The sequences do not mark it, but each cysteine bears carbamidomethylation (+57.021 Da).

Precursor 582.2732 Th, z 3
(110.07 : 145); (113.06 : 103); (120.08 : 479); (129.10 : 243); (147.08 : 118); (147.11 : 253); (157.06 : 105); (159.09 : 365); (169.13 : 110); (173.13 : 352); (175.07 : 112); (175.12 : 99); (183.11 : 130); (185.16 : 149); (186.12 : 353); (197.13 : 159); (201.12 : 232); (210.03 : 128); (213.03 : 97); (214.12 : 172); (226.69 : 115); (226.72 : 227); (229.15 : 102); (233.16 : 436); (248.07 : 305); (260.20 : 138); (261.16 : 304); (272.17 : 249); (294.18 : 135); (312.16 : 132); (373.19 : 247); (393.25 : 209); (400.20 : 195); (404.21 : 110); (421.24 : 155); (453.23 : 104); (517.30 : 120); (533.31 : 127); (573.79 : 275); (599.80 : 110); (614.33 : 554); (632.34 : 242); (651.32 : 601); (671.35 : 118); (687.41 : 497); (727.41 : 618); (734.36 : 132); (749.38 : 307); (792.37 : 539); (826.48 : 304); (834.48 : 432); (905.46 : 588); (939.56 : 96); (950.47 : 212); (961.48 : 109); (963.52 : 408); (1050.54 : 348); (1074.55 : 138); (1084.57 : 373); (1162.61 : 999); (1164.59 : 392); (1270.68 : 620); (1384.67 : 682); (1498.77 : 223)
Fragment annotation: 147.11 y1; 260.20 y2; 687.41 y6; 599.80 y10^2; 1384.67 y11; 749.38 y12^2; 248.07 b2; 129.10 y1-18; 110.07 H immonium; 159.09 W immonium
Best hit: SCIWEMNHNAEILK
How sure: moderate, 70%
Also possible: none found

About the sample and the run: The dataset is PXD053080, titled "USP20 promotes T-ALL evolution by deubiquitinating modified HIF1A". Taxon: Homo sapiens. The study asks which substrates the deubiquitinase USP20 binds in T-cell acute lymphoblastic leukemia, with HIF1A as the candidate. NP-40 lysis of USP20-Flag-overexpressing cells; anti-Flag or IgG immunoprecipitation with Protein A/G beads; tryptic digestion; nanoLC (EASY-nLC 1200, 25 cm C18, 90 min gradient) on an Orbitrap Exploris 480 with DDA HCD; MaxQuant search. Recorded for this sample: material: cell lysate immunoprecipitate; genotype: USP20-Flag overexpression; treatment: anti-Flag (USP20-Flag) pull-down. Cleavage enzyme: trypsin. Instrument: Orbitrap Exploris 480. Where isotope peaks gave a fragment's charge, it was converted to its singly charged m/z.